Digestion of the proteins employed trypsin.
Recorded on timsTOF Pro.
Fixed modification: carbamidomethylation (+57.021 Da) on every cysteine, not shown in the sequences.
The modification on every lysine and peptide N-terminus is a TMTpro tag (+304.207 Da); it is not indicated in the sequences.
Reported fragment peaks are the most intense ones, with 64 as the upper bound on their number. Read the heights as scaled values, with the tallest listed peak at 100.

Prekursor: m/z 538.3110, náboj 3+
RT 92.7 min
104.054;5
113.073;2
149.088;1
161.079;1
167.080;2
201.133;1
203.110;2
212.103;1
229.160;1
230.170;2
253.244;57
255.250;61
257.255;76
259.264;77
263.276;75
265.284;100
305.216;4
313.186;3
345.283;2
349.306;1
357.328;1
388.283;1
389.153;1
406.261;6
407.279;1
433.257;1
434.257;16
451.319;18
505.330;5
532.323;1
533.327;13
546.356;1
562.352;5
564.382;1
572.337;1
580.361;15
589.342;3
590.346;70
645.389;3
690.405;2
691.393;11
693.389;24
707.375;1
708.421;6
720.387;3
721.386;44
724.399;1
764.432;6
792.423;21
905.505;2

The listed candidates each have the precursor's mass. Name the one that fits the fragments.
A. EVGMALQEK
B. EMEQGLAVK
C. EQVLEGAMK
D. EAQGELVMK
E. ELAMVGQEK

A = EVGMALQEK. Looking at matched b and y ions, we get 9 for A, 3 for B, 3 for C, 3 for D and 6 for E.

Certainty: 99%
Fragment annotation: y1 (451.319) | y2 (580.361) | y3 (708.421) | b1 (434.257) | b2 (533.327) | b3 (590.346) | b4 (721.386) | b5 (792.423) | b6 (905.505) | y3-H2O (690.405) | y3-NH3 (691.393) | b3-H2O (572.337) | a1 (406.261) | a2 (505.330) | a3 (562.352) | a4 (693.389) | a5 (764.432) | internal ALQ (313.186) | M immonium (104.054) | whole tag (305.216)